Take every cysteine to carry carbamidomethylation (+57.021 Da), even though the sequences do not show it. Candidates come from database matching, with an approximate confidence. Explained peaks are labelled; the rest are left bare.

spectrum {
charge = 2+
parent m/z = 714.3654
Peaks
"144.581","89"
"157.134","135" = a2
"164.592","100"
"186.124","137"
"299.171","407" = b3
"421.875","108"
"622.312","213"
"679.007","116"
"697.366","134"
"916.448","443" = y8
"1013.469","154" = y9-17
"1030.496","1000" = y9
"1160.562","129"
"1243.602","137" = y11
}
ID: AINVNGTDNEKPR
Reliability: highly likely, 90%
Modified residues: none | Molecular formula: C58H98N20O22 | Theoretical neutral mass: 1426.7165 Da | Intensity explained: 69% | Bonds covered: 4 of 12 | Protein match: Probable multidrug resistance-associated protein lethal(2)03659 (LOC113493522, A0A7E5VGA4) | Residues: 412-424 | Taxon: Trichoplusia ni | Observed mass: 1426.716 Da

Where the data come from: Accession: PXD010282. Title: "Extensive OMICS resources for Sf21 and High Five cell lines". Species listed for the study: Spodoptera frugiperda and Trichoplusia ni. Experimental condition: strain: High Five; material: cells; extract: tryptic peptides, high pH reversed-phase prefractionated; method: MaxQuant Andromeda peak list, HCD FTMS. Proteins were digested with trypsin. Charge deconvolution was applied to those fragments whose charge was readable.